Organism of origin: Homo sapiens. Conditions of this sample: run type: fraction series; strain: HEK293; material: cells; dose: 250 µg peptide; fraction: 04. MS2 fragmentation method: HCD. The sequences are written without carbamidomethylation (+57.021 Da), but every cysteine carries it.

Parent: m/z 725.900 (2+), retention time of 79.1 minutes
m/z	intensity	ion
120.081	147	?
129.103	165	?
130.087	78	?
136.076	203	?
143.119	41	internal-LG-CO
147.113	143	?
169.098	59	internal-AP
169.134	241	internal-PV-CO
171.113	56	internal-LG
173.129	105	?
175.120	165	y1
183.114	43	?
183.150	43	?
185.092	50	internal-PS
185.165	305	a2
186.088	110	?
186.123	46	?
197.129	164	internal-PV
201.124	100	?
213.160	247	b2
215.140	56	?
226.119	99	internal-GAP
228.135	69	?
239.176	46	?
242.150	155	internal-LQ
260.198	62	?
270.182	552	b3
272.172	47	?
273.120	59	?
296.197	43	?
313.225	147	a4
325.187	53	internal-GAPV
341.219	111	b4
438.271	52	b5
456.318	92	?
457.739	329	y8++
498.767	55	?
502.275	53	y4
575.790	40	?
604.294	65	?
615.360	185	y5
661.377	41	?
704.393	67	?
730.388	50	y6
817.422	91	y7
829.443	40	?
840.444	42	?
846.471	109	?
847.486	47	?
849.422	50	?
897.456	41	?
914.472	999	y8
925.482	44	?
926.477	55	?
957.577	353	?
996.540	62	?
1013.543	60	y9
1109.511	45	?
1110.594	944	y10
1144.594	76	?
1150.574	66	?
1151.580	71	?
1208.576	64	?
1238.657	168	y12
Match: VLGAPVPSDLQAQR
Assignment confidence: fairly confident, 90%
Mods: none | Chemical formula: C63H107N19O20 | Theoretical neutral mass: 1449.7940 Da | Intensity explained: 64% | Bond coverage: 10 of 13 | Protein match: Superkiller complex protein 2 (SKIC2, Q15477) | Organism: Homo sapiens | Precursor neutral mass: 1449.785 Da | Stretches of unproven order: V1-L2, Q11-Q13